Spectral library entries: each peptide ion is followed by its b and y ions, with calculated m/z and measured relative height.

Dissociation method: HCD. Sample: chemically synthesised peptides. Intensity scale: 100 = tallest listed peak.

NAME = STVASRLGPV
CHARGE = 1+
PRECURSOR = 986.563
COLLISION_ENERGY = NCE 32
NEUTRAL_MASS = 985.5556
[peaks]
215.139 ... 35 y2
272.160 ... 18 y3
288.155 ... 19 b3
359.193 ... 33 b4
446.225 ... 9 b5
541.346 ... 12 y5
602.326 ... 100 b6
628.378 ... 8 y6
699.415 ... 10 y7
715.410 ... 23 b7
772.431 ... 19 b8
798.483 ... 7 y8
869.484 ... 17 b9

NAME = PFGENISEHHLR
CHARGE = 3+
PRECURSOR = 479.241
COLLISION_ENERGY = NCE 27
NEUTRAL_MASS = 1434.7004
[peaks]
175.119 ... 10 y1
213.135 ... 1 y3^2
245.128 ... 12 b2
281.664 ... 9 y4^2
288.203 ... 8 y2
389.701 ... 7 y6^2
425.262 ... 17 y3
431.193 ... 3 b4
446.243 ... 3 y7^2
503.265 ... 15 y8^2
545.235 ... 7 b5
562.321 ... 14 y4
567.786 ... 7 y9^2
596.297 ... 100 y10^2
658.320 ... 4 b6
669.831 ... 88 y11^2
691.363 ... 11 y5
778.395 ... 34 y6
891.480 ... 5 y7
1005.522 ... 4 y8

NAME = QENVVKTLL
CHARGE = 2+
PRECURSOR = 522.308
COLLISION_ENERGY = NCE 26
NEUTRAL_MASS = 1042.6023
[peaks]
132.102 ... 44 y1
245.186 ... 21 y2
258.108 ... 30 b2
346.234 ... 8 y3
372.151 ... 10 b3
393.758 ... 4 y7^2
400.219 ... 7 b7^2
456.761 ... 18 b8^2
471.220 ... 15 b4
474.329 ... 64 y4
570.288 ... 14 b5
573.397 ... 100 y5
672.465 ... 16 y6
698.383 ... 3 b6
786.508 ... 37 y7
799.431 ... 12 b7
912.515 ... 8 b8
915.551 ... 6 y8

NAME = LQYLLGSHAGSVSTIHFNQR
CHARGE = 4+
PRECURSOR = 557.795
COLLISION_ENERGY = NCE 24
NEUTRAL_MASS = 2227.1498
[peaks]
242.150 ... 27 b2
351.178 ... 2 y5^2
405.213 ... 5 b3
514.259 ... 1 y14^3
533.266 ... 9 y15^3
564.289 ... 2 y4
570.961 ... 15 y16^3
608.655 ... 16 y17^3
623.320 ... 4 y11^2
657.346 ... 4 b13^2
658.839 ... 2 y12^2
663.010 ... 100 y18^3
701.348 ... 4 y5
705.696 ... 9 y19^3
727.368 ... 1 y13^2
799.395 ... 4 y15^2
855.937 ... 4 y16^2

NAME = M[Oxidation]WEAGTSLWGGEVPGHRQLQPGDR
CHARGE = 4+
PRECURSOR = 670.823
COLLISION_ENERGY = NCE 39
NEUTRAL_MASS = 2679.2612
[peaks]
175.119 ... 78 y1
290.146 ... 3 y2
334.122 ... 24 b2
420.890 ... 3 y11^3
444.220 ... 28 y4
463.165 ... 22 b3
534.202 ... 8 b4
572.279 ... 4 y5
582.305 ... 8 y10^2
630.831 ... 62 y11^2
680.366 ... 31 y12^2
685.363 ... 8 y6
744.887 ... 7 y13^2
773.398 ... 16 y14^2
801.908 ... 100 y15^2
813.421 ... 11 y7
894.948 ... 33 y16^2
995.006 ... 3 y18^2
1109.559 ... 3 y21^2